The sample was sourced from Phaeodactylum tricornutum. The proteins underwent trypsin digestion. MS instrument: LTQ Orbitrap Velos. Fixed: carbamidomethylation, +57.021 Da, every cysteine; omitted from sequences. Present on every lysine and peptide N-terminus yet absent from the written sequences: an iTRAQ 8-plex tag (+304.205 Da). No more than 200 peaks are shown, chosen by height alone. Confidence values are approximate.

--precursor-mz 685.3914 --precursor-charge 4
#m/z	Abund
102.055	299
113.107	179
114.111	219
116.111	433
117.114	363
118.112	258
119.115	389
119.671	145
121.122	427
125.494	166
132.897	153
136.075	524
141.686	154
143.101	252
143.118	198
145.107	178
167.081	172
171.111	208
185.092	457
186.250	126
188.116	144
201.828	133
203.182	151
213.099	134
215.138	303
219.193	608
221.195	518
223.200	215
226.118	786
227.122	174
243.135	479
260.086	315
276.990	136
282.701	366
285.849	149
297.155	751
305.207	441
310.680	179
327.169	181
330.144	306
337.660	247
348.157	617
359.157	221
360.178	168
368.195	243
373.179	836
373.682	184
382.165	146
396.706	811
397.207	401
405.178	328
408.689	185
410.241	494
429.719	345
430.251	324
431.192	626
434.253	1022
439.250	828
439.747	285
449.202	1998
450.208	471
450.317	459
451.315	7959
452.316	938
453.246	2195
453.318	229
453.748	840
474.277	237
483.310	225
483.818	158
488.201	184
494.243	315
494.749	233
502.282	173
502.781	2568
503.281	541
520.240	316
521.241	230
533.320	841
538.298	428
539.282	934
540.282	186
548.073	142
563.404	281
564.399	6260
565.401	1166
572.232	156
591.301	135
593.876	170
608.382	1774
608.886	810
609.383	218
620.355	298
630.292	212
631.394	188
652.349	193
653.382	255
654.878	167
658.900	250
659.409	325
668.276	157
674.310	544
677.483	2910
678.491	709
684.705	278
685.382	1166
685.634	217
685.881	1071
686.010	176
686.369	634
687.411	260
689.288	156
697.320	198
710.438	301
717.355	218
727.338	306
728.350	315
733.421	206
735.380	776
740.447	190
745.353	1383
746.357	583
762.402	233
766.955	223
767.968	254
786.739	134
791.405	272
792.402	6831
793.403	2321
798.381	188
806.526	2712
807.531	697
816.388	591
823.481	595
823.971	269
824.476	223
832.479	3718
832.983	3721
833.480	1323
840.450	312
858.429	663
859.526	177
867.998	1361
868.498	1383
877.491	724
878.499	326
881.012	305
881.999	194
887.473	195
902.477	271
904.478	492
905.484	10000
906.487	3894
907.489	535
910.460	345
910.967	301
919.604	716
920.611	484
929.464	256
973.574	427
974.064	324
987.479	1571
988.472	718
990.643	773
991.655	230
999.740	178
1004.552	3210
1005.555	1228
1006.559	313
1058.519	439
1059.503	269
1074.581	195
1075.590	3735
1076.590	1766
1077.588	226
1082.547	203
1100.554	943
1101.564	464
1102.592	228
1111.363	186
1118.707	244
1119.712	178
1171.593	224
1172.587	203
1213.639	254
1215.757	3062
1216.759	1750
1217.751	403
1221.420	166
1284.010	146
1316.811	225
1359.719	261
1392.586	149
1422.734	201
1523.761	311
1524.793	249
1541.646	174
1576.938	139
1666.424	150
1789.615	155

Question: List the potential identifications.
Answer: EVSDGIVAPSYTPQALEILK
Est. probability: 0.99

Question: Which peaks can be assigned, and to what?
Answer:
905.48  b6
451.32  y1
792.40  b5
564.40  y2
906.49  b6 13C
1075.59  b8
832.98  y12^2 13C
832.48  y12^2
1004.55  b7
1215.76  y8
677.48  y3
806.53  y4
793.40  b5 13C
449.20  internal-PSYT
608.38  y8^2
1076.59  b8 13C
1216.76  y8 13C
868.50  y13^2 13C
868.00  y13^2
833.48  y12^2 13C2
1005.56  b7 13C
565.40  y2 13C
434.25  b1
452.32  y1 13C
539.28  internal-PQALE
533.32  b2
608.89  y8^2 13C
226.12  internal-PQ
735.38  b4
990.64  y6
297.16  internal-PQA
877.49  a6
919.60  y5
678.49  y3 13C
807.53  y4 13C
823.48  y12-H2O^2
674.31  internal-PSYTPQ
907.49  b6 13C2
136.08  immonium Y
410.24  internal-PQAL
920.61  y5 13C
243.14  internal-LE
450.21  internal-PSYT 13C
185.09  internal-PS
116.11  tag reporter
121.12  tag reporter
119.12  tag reporter
282.70  y2^2
117.11  tag reporter
878.50  a6 13C
260.09  internal-SDG
1006.56  b7 13C2
215.14  internal-LE-CO
102.06  immonium E
620.36  b3
823.97  y12-NH3^2
118.11  tag reporter
658.90  y9^2
1118.71  y7
991.66  y6 13C
453.32  y1 13C2
1077.59  b8 13C2
1316.81  y9
824.48  y12-NH3^2 13C
359.16  internal-VSDG
114.11  tag reporter
609.38  y8^2 13C2
171.11  internal-GI
1422.73  b11
143.12  internal-GI-CO
887.47  b6-H2O
540.28  internal-PQALE 13C
113.11  tag reporter
1119.71  y7 13C
227.12  internal-PQ 13C
167.08  internal-PS-H2O